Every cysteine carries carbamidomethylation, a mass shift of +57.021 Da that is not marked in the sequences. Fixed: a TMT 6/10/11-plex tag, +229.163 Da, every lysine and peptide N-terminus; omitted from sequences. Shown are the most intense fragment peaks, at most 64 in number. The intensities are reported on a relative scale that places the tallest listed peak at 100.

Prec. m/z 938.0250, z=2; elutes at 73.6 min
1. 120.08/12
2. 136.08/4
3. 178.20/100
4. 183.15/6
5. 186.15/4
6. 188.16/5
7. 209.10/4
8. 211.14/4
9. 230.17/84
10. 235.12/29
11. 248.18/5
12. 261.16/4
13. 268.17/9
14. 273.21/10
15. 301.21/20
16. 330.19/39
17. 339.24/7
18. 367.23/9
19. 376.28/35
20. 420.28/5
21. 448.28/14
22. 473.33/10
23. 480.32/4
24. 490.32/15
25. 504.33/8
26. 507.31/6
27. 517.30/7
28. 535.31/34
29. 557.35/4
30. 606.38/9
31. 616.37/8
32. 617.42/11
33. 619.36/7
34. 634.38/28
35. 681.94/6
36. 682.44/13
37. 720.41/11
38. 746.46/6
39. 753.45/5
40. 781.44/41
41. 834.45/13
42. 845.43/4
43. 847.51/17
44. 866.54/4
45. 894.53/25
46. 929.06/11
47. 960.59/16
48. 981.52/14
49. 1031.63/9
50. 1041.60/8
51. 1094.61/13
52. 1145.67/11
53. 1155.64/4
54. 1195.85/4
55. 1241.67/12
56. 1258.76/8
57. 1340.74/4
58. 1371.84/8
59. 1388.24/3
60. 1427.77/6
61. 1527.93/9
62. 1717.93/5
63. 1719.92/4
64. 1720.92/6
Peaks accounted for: 376.28 y1 +K, 490.32 y2 +N, 619.36 y3 +E, 720.41 y4 +T, 834.45 y5 +N, 981.52 y6 +F, 1094.61 y7 +L, 1241.67 y8 +F, 1340.74 y9 +V, 1427.77 y10 +S, 301.21 b1 +A, 448.28 b2 +F, 535.31 b3 +S, 634.38 b4 +V, 781.44 b5 +F, 894.53 b6 +L, 1041.60 b7 +F, 1155.64 b8 +N, 517.30 b3-H2O, 616.37 b4-H2O, 273.21 a1, 420.28 a2, 507.31 a3, 606.38 a4, 753.45 a5, 866.54 a6, 261.16 FL internal, 120.08 imm F, 230.17 whole tag
First choice: AFSVFLFNTENK
Probability: 99%
Modified residues: only the fixed ones
Formula: C83[13C]8H137N17[15N]2O23
Theoretical neutral mass: 1874.0344 Da
Matched intensity: 53%
Backbone bonds with an ion: 11 of 11
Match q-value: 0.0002
Measured neutral mass: 1874.035 Da
Order taken from the database: none

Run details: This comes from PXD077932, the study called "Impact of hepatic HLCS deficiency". The sample is from Mus musculus. Sample conditions: run type: fraction series; material: liver; genotype: Hlcs floxed; time: 24 h fasted; tmt mix: eGFP-injected control and iCre-injected Hlcs liver knockout; fraction: 24. The digesting enzyme was trypsin. Instrument: Orbitrap Fusion Lumos, HCD.